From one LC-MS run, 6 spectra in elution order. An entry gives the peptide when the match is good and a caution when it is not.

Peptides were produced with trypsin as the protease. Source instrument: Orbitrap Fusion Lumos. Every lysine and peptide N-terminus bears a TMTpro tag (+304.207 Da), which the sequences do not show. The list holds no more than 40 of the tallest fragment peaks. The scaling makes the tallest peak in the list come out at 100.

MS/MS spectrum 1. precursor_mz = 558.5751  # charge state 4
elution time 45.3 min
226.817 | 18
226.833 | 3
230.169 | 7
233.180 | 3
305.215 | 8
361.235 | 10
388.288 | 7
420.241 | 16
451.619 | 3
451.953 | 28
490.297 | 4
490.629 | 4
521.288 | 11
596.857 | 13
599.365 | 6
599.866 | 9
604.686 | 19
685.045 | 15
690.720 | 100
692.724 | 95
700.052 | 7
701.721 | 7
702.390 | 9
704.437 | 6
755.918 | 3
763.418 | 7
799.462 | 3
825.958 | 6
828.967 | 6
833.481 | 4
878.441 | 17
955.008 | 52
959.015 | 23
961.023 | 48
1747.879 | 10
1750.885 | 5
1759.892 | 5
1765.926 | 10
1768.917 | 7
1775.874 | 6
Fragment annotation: 451.953 = y6+++, 604.686 = y10+++, 878.441 = b5, 420.241 = b1, 521.288 = b2, 361.235 = y3++, 305.215 = cleaved tag, 763.418 = b4, 704.437 = y3-NH3, 490.629 = y7+++ isotope, 490.297 = y7+++, 833.481 = y4-NH3, 755.918 = b8++, 799.462 = y8++
Call: DTLEDKAENKR (near certain)
Molecular formula: C77[13C]21H166N20[15N]6O31 | Matched intensity: 22% | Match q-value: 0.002 | Observed mass: 2230.271 Da | Order taken from the database: K6-E8, N9-R11

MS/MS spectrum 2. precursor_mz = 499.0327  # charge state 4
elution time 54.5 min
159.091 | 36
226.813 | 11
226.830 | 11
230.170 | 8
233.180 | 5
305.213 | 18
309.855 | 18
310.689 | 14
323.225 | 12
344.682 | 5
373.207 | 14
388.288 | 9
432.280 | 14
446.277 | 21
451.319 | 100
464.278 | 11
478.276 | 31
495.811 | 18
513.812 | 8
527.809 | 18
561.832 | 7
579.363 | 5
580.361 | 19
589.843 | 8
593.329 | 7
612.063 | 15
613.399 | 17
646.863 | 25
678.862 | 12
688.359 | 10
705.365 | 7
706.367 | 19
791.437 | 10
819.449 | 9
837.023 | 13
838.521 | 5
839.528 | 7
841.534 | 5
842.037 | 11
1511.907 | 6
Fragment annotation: 451.319 = y1, 159.091 = imm. W, 478.276 = b5++, 305.213 = cleaved tag, 527.809 = b6++, 373.207 = b3++, 310.689 = y2-NH3++, 678.862 = b9++, 791.437 = y4-NH3, 593.329 = b7++
Call: M(ox)RHPLVMGNWK (near certain)
Molecular formula: C77[13C]14H147N21[15N]4O20S2 | Matched intensity: 43% | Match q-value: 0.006 | Observed mass: 1992.102 Da | Order taken from the database: M1-H3, P4-L5, G8-N9

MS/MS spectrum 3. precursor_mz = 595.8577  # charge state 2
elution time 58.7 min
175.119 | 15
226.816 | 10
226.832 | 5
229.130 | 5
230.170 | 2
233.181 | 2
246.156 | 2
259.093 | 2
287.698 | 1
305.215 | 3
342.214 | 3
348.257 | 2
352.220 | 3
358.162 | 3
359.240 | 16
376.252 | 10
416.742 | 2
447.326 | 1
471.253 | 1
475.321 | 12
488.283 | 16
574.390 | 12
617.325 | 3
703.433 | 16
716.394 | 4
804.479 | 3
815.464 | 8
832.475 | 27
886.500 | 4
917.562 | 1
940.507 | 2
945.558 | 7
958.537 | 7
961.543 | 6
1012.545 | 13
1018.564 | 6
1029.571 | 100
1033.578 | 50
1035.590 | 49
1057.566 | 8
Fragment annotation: 832.475 = b5, 703.433 = b4, 488.283 = y4, 359.240 = y3, 175.119 = y1, 475.321 = b2, 574.390 = b3, 376.252 = b1, 815.464 = y7, 945.558 = b6, 229.130 = y2-NH3, 716.394 = y6, 342.214 = y3-NH3, 804.479 = a5, 305.215 = cleaved tag, 617.325 = y5, 358.162 = internal-VEE, 246.156 = y2, 348.257 = a1, 447.326 = a2, 471.253 = y4-NH3, 917.562 = a6
Call: AVVEELAR (near certain)
Molecular formula: C46[13C]7H92N12[15N]2O16 | Matched intensity: 39% | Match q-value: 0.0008 | Observed mass: 1189.701 Da | Order taken from the database: none

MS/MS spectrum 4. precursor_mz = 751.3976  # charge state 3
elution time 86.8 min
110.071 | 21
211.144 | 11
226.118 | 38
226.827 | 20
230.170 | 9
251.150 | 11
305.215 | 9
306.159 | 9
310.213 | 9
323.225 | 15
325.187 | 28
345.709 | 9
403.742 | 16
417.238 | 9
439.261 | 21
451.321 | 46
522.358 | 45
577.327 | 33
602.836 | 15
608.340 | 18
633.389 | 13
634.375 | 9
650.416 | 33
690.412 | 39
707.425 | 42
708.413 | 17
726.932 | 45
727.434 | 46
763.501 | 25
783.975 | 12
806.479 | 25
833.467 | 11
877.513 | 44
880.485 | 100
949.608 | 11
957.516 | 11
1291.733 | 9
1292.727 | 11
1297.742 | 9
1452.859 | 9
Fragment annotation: 833.467 = b5, 306.159 = y2, 634.375 = b3, 305.215 = cleaved tag
Call: ETVQAVTDGALIDITDMR (toss-up)
Observed mass: 2251.171 Da

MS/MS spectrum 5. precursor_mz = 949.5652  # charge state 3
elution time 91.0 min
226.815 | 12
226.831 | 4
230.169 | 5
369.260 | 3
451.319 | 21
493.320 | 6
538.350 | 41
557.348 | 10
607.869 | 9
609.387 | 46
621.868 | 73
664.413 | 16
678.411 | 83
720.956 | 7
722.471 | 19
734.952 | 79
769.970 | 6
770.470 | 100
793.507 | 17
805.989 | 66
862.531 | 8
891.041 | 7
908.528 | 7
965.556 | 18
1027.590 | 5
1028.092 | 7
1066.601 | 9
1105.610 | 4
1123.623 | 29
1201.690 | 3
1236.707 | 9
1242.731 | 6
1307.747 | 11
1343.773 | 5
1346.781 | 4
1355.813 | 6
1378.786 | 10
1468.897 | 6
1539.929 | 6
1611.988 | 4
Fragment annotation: 770.470 = b8++, 678.411 = b6++, 734.952 = b7++, 621.868 = b5++, 805.989 = b9++, 609.387 = y3, 538.350 = y2, 1123.623 = y9, 451.319 = y1, 722.471 = y4, 965.556 = y7, 793.507 = y5, 1307.747 = y11, 1378.786 = y12, 557.348 = b4++, 1066.601 = y8, 1236.707 = y10, 862.531 = b10++, 891.041 = b11++, 1028.092 = b14++ isotope, 908.528 = y6, 1242.731 = b5, 1468.897 = b7, 493.320 = b3++, 1355.813 = b6, 1539.929 = b8, 1027.590 = b14++, 1105.610 = y9-H2O, 369.260 = b1++
Call: KTFQEILAALGTGDALASK (near certain)
Molecular formula: C110[13C]21H219N25[15N]6O37 | Matched intensity: 90% | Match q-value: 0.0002 | Observed mass: 2845.674 Da | Order taken from the database: T2-F3

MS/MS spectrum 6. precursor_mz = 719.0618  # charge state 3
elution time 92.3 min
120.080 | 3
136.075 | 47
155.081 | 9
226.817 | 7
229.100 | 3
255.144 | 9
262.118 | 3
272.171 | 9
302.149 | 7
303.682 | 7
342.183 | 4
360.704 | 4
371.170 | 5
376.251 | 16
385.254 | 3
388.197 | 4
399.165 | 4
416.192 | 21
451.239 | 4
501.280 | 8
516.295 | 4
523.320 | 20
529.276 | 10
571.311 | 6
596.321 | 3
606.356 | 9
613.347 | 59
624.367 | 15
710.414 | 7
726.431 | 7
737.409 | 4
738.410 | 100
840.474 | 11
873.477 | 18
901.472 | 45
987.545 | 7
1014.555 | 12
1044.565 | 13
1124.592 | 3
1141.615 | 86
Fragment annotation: 738.410 = b4, 1141.615 = y10, 613.347 = y5, 136.075 = imm. Y, 901.472 = b5, 416.192 = internal-PGFN, 523.320 = b2, 873.477 = a5, 376.251 = b1, 624.367 = b3, 1044.565 = y9, 1014.555 = b6, 840.474 = y7, 529.276 = internal-PGFNI, 272.171 = y2, 255.144 = y2-NH3, 155.081 = internal-PG, 606.356 = b3-H2O, 726.431 = y6, 710.414 = a4, 987.545 = y8, 302.149 = internal-PGF, 571.311 = y10++, 342.183 = internal-IPM, 516.295 = y4, 596.321 = y5-NH3, 385.254 = y3, 262.118 = internal-FN, 1124.592 = y10-NH3, 229.100 = internal-PM, 120.080 = imm. F
Call: AFTNYLPGFNIPMLPR (near certain)
Molecular formula: C96[13C]7H156N22[15N]2O24S | Matched intensity: 92% | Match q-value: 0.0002 | Observed mass: 2154.164 Da | Order taken from the database: P15-R16